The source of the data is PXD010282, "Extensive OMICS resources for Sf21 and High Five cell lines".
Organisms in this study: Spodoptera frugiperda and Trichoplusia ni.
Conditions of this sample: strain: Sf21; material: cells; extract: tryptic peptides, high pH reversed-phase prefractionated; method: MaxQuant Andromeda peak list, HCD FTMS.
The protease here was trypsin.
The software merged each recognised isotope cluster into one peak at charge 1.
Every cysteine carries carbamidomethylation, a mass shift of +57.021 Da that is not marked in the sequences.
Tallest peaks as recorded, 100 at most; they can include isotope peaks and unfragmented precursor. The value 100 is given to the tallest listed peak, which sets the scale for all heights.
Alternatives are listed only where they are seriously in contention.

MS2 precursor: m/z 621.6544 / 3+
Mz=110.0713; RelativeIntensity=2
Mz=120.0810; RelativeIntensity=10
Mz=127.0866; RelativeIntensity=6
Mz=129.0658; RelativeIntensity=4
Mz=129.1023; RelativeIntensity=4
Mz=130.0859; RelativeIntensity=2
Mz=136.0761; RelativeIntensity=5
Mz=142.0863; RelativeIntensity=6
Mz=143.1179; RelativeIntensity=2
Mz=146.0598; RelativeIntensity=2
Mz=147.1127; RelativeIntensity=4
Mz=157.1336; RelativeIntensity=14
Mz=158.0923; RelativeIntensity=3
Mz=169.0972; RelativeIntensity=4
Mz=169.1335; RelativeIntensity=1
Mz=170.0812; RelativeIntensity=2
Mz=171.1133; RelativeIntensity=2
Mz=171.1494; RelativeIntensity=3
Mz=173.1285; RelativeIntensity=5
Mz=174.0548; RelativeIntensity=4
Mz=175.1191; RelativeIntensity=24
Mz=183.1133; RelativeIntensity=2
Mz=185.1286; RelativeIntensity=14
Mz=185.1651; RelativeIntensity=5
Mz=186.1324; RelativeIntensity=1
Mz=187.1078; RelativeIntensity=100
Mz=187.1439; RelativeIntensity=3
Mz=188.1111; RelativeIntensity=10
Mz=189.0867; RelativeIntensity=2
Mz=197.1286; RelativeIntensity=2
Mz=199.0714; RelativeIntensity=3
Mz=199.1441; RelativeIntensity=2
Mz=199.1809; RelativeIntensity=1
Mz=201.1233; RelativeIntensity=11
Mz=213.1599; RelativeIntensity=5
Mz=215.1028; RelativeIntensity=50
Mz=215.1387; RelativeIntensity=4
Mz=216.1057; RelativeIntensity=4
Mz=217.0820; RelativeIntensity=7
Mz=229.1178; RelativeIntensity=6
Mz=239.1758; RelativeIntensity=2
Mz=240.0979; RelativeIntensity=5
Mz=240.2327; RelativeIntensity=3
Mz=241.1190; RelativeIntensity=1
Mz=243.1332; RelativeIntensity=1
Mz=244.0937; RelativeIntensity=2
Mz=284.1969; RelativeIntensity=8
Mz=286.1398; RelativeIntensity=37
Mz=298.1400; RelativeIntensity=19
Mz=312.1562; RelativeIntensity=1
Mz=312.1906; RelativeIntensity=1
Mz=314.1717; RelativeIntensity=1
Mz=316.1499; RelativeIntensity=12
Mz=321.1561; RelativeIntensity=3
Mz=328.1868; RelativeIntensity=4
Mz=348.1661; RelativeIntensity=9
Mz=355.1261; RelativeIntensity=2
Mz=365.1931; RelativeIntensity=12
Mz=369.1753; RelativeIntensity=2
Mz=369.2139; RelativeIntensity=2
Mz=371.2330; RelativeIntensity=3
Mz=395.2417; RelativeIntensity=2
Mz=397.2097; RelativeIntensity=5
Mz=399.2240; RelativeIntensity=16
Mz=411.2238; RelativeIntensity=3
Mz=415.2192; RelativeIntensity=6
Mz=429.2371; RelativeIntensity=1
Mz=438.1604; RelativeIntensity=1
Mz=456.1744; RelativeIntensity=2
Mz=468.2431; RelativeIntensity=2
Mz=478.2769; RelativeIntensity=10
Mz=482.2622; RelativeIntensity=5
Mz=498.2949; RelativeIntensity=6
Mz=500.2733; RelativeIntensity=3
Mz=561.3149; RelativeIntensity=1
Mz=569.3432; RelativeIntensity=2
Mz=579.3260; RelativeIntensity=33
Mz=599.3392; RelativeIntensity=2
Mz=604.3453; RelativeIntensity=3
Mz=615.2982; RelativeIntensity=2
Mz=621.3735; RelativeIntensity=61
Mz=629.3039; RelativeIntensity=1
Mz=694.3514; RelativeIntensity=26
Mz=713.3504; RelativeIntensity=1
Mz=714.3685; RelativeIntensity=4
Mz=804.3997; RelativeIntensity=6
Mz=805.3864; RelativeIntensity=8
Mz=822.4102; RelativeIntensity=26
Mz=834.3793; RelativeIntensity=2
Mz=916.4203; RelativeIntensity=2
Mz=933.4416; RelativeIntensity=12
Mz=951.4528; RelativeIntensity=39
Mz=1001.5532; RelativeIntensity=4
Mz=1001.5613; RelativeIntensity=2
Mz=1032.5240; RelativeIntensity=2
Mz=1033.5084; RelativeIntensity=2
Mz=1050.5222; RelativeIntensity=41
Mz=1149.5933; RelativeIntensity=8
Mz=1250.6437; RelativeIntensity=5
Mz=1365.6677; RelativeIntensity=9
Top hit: DVALVDTVVEQDTLW(+3.99)R
Certainty: 90%
Modified residues: oxidation to kynurenine on W15 | Precursor mass error: -0.4 ppm | Cleavages seen: 14 of 15 | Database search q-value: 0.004 | Precursor neutral mass: 1861.941 Da | Stretches of unproven order: D1-V2
Assigned peaks:
ion	m/z
a2	187.11
b2	215.10
y8	1050.52
y7	951.45
b3	286.14
y4	579.33
y6	822.41
y5	694.35
y1	175.12
int(VDT-H2O)	298.14
b4	399.22
int(AL)	185.13
int(AL-CO)	157.13
int(VDT)	316.15
y2	365.19
y7-H2O	933.44
int(TV)	201.12
y3	478.28
a2 13C	188.11
y11	1365.67
y2-NH3	348.17
y9	1149.59
y6-NH3	805.39
int(VAL)	284.20
int(DT)	217.08
y6-H2O	804.40
int(VE)	229.12
b5	498.29
int(VDTV)	415.22
int(TV-CO)	173.13
y10	1250.64
int(LV)	213.16
int(LV-CO)	185.17
int(TL)	215.14
b7	714.37
b2 13C	216.11
int(LVD)	328.19
int(VV-CO)	171.15
int(DT-H2O)	199.07
int(TL-CO)	187.14
y1-NH3	158.09
int(VA)	171.11
int(TL-H2O)	197.13
int(QD)	244.09
int(VV)	199.14
int(TV-H2O)	183.11
int(VA-CO)	143.12
int(DT-CO)	189.09
y4-H2O	561.31
int(LVDT)	429.24
int(AL) 13C	186.13